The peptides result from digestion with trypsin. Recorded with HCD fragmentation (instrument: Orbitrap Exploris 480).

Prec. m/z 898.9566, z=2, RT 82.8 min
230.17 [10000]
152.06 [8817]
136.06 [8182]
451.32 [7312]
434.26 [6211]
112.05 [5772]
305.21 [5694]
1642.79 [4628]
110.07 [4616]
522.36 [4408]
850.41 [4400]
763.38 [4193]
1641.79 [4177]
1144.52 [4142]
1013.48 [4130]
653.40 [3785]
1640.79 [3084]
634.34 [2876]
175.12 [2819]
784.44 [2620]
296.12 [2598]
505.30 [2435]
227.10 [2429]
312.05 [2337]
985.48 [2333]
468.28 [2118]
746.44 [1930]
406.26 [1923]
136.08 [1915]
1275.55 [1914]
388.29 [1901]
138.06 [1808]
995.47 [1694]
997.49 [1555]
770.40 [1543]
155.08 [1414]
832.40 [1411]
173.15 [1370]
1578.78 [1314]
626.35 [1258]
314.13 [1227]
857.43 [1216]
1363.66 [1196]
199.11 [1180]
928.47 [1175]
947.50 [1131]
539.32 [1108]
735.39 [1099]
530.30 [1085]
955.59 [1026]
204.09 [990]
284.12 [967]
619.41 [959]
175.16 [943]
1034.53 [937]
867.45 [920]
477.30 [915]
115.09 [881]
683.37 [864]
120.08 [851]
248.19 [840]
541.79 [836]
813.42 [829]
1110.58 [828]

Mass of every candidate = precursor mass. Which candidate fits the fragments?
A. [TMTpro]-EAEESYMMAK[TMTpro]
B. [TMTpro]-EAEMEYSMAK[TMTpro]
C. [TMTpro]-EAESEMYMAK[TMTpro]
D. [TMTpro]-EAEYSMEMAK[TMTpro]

Candidate A. Totals of matched b and y ions: 15 for A, 9 for B, 11 for C and 9 for D.

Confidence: 0.99
Interpreted peaks:
* 451.32 = y1
* 522.36 = y2
* 653.40 = y3
* 784.44 = y4
* 947.50 = y5
* 1034.53 = y6
* 1363.66 = y9
* 434.26 = b1
* 505.30 = b2
* 634.34 = b3
* 763.38 = b4
* 850.41 = b5
* 1013.48 = b6
* 1144.52 = b7
* 1275.55 = b8
* 832.40 = b5-H2O
* 995.47 = b6-H2O
* 406.26 = a1
* 477.30 = a2
* 735.39 = a4
* 985.48 = a6
* 136.08 = imm. Y
* 305.21 = whole tag